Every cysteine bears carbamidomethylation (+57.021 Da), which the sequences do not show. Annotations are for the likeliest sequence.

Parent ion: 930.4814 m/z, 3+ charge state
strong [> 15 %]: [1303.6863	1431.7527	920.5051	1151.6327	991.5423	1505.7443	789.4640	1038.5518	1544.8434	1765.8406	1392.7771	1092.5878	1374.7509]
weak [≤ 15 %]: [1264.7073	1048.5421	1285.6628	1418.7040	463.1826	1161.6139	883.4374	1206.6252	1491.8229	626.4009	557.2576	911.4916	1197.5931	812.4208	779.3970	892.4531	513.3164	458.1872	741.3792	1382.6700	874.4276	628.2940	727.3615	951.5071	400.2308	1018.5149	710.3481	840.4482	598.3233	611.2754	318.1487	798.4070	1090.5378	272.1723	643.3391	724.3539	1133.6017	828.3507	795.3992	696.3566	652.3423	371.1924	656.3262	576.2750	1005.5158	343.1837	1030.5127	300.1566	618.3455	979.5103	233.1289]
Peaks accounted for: 272.1723 is y2, 400.2308 is y3, 513.3164 is y4, 626.4009 is y5, 789.4640 is y6, 920.5051 is y7, 991.5423 is y8, 1092.5878 is y9, 1206.6252 is y10, 1303.6863 is y11, 652.3423 is y11++, 1418.7040 is y12, 1505.7443 is y13, 883.4374 is y15++, 458.1872 is b4, 557.2576 is b5, 656.3262 is b6, 727.3615 is b7, 840.4482 is b8, 911.4916 is b9, 1285.6628 is y11-H2O, 643.3391 is y11-H2O++, 874.4276 is y15-H2O++, 463.1826 is int PYSD
What it could be: {"VDENVVAIALPYSDPNTAMYIIQPR": "near certain"}
Modifications: none
Elemental formula: C125H197N31O39S
Calculated mass: 2788.4106 Da
Error: +4.2 ppm
Share of listed intensity explained: 52%
Backbone bonds with an ion: 19 of 24
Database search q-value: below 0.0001
Measured neutral mass: 2788.422 Da
Residues the ladder does not order: V1-N4, P11-Y12, P24-R25

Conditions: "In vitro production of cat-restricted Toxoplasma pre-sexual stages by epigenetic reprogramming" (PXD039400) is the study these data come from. The study's record names Homo sapiens and Toxoplasma gondii RH. Sample details: strain: RH AP2XII-1 mAID / AP2XI-2 mAID; material: infected human foreskin fibroblast cells; genotype: AP2XII-1 and AP2XI-2 conditional double knockdown (auxin-inducible degron); treatment: indole-3-acetic acid (AP2 depletion); time: 48 h; medium: DMEM with 10% fetal bovine serum. Digestion: trypsin. MS instrument: Q Exactive HF.